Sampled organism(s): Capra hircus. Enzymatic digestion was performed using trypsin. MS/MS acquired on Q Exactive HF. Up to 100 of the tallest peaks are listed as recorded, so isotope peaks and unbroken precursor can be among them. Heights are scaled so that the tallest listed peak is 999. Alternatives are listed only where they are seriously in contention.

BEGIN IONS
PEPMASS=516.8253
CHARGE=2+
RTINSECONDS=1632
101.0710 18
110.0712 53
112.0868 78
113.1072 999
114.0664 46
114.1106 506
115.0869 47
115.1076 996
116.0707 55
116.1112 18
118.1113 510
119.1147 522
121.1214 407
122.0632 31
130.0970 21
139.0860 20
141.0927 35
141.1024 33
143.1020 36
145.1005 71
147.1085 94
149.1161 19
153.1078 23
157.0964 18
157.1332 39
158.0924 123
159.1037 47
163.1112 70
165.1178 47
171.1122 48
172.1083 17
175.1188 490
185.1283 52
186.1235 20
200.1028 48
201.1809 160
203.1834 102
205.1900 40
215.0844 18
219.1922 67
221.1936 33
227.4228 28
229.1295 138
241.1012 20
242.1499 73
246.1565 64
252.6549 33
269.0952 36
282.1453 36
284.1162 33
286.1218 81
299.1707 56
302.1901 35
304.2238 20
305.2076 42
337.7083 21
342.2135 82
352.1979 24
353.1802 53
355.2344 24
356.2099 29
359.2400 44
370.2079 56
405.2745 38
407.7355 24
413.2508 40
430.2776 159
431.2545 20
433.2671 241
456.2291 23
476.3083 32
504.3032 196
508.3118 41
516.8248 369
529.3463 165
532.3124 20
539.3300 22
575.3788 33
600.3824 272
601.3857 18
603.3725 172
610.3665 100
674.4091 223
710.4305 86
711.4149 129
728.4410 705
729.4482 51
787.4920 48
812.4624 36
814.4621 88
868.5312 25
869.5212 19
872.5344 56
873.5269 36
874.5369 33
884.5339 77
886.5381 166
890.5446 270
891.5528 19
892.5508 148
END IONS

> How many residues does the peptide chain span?
7 residues.

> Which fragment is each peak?
113.1072 reporter, 115.1076 reporter, 119.1147 reporter, 118.1113 reporter, 114.1106 reporter, 175.1188 y1+, 121.1214 reporter, 516.8248 parent++, 600.3824 y6+, 433.2671 b1+, 674.4091 b4+, 504.3032 b2+, 603.3725 b3+, 529.3463 y5+, 430.2776 y4+, 229.1295 y2-NH3+, 158.0924 y1-NH3+, 342.2135 y3-NH3+, 112.0868 imm. R-NH3, 242.1499 int. AVA, 246.1565 y2+, 787.4920 b5+, 359.2400 y3+, 508.3118 parent-NH3++, 413.2508 y4-NH3+, 405.2745 a1+, 575.3788 a3+, 476.3083 a2+, 355.2344 int. AVAL, 116.1112 reporter, 101.0710 imm. Q, 601.3857 y6+ isotope

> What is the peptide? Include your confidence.
(itraq8)-QAVALAR (near certain)

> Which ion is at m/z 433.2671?
m/z: 433.2671 | Ion: b1+ | Description: the first residue (Q), charge 1+

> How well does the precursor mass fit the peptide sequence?
The calculated value is m/z 516.8270, and the resulting error is -3.3 ppm.